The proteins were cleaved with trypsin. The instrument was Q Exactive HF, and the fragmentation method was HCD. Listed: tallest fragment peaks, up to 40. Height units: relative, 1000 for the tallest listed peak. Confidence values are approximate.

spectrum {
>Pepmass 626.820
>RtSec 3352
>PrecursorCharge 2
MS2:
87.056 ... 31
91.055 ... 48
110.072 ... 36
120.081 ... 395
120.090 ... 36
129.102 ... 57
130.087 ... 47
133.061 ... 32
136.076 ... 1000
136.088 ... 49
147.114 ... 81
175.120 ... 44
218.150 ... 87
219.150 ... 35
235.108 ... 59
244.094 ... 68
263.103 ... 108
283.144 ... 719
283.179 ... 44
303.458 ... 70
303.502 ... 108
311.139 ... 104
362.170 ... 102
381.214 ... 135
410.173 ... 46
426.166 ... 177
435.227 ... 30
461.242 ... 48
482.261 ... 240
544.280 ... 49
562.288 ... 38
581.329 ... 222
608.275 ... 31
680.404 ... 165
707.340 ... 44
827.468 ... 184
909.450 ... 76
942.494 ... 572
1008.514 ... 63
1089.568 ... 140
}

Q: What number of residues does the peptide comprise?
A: 10 residues long.

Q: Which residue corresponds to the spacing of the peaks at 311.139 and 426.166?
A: Peak-to-peak difference 115.027; matches aspartate (D), residue mass 115.027.

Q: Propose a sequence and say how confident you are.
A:
#1 YFDFVVTYAK (99%)

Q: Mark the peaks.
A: 147.11 (y1) | 218.15 (y2) | 381.21 (y3) | 482.26 (y4) | 581.33 (y5) | 680.40 (y6) | 827.47 (y7) | 942.49 (y8) | 1089.57 (y9) | 311.14 (b2) | 426.17 (b3) | 129.10 (y1-H2O) | 130.09 (y1-NH3) | 283.14 (a2) | 235.11 (internal-YA) | 263.10 (internal-FD) | 362.17 (internal-DFV) | 410.17 (internal-FDF) | 435.23 (internal-VTYA) | 461.24 (internal-DFVV) | 120.08 (F immonium) | 136.08 (Y immonium)

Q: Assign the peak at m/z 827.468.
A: m/z 827.468 is identified as y7, representing the last 7 residues (FVVTYAK), charge 1+.

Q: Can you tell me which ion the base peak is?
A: Identity of m/z 136.076: Y immonium - the immonium ion of tyrosine.